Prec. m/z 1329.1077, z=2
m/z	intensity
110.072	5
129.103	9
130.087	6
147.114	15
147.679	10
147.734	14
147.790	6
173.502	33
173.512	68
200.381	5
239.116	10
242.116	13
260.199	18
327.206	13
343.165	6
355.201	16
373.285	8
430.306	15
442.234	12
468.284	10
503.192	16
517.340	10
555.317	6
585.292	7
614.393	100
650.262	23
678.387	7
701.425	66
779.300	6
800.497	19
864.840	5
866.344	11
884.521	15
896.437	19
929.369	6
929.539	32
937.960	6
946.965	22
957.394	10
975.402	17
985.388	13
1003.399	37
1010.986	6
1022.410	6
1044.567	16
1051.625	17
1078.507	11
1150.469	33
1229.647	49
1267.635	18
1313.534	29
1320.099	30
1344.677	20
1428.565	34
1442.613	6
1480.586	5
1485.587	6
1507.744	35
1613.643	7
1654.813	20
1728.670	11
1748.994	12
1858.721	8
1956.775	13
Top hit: (pyro)-QGYGNFDTHFYDGQDEVSPSGLLK - 0.99
Formula: C119H165N29O41 | Calculated monoisotopic mass: 2656.1718 Da | Precursor error: +10.9 ppm | Intensity explained: 74% | Bond coverage: 19 of 23 | Source protein: Alpha-ketoglutarate-dependent sulfonate dioxygenase (JLP1, Q12358) | Position in protein: 35-58 | Species: Saccharomyces cerevisiae | Precursor neutral mass: 2656.201 Da | Order taken from the database: Q1-N5
Assigned peaks: 110.072 is immonium H; 129.103 is y1-H2O; 130.087 is y1-NH3; 147.114 is y1; 239.116 is internal TH; 242.116 is internal PSG; 260.199 is y2; 355.201 is internal PSGL; 373.285 is y3; 430.306 is y4; 468.284 is internal PSGLL; 503.192 is b5; 517.340 is y5; 614.393 is y6; 650.262 is b6; 701.425 is y7; 800.497 is y8; 864.840 is b15^2; 866.344 is b8; 896.437 is y16^2; 929.369 is b16^2; 929.539 is y9; 937.960 is y17-H2O^2; 946.965 is y17^2; 975.402 is a9; 985.388 is b9-H2O; 1003.399 is b9; 1022.410 is b18^2; 1044.567 is y10; 1150.469 is b10; 1229.647 is y12; 1313.534 is b11; 1320.099 is precursor-H2O^2; 1344.677 is y13; 1428.565 is b12; 1485.587 is b13; 1507.744 is y14; 1613.643 is b14; 1654.813 is y15; 1728.670 is b15; 1956.775 is b17

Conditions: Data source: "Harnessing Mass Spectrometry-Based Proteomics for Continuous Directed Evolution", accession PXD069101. The sample was prepared from Saccharomyces cerevisiae. Sample conditions: method: nano C18 LC, Orbitrap Fusion DDA, label-free. Digestion protease: trypsin. Precursors were fragmented using HCD.